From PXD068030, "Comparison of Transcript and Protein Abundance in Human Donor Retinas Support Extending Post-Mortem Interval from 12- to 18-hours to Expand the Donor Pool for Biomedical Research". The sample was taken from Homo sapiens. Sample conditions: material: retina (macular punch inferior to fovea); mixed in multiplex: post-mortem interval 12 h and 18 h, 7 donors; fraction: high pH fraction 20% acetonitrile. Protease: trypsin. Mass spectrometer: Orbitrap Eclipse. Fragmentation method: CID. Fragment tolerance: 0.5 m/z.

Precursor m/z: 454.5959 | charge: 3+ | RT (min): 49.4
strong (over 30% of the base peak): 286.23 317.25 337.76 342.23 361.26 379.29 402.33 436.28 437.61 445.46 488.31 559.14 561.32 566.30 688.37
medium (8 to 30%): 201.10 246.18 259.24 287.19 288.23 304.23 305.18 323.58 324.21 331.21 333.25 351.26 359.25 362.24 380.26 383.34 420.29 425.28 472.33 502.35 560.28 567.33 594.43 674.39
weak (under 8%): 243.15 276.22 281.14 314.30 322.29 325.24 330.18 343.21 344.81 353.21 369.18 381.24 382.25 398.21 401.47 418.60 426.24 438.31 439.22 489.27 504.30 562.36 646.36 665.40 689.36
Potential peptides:
- (tmtpro)-AQGLEAELAR: confident, 99%
Bond coverage: 8 of 9 | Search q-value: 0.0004 | Source protein: Rootletin (CROCC, Q5TZA2) | Position in protein: 1412-1421 | Protein's organism: Homo sapiens | Precursor neutral mass: 1360.766 Da
Annotated peaks: 246.18 = y2, 359.25 = y3, 488.31 = y4, 688.37 = y6, 344.81 = y6^2, 401.47 = y7^2, 504.30 = b2, 561.32 = b3, 674.39 = b4, 402.33 = b5^2, 437.61 = b6^2, 502.35 = b7^2, 594.43 = b9^2, 559.14 = b8^2 or y5, 489.27 = y4 M+1, 562.36 = b3 M+1, 689.36 = y6 M+1